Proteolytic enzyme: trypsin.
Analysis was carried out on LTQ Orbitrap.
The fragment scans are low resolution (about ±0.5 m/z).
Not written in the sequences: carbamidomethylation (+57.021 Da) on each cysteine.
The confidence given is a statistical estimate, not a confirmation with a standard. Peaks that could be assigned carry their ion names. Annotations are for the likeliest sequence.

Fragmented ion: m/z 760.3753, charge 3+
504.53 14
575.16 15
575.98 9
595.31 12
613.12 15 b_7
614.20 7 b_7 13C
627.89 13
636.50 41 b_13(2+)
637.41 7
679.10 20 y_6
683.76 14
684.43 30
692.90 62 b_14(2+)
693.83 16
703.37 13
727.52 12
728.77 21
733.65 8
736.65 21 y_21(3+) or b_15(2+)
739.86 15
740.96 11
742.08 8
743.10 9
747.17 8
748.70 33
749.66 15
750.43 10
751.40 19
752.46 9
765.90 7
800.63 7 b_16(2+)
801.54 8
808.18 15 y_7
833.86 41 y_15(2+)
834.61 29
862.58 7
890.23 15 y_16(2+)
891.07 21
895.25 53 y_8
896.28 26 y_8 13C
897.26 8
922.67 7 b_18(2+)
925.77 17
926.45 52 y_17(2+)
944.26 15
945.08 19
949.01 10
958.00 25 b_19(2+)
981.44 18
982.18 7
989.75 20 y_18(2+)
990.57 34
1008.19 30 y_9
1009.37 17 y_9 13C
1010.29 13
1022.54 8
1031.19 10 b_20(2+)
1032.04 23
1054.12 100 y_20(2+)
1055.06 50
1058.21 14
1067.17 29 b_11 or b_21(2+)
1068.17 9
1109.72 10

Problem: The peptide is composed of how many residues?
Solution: It has 22 residues.

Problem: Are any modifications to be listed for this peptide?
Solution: Modifications to report: none.

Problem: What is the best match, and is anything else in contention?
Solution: {"ATGAQAIHPGYGFLSENEAFAK": "99%"}

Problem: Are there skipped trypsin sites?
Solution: No site was missed.

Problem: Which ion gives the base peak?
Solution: m/z 1054.12 = y_20(2+); the last 20 residues (GAQAIHPGYGFLSENEAFAK), charge 2+.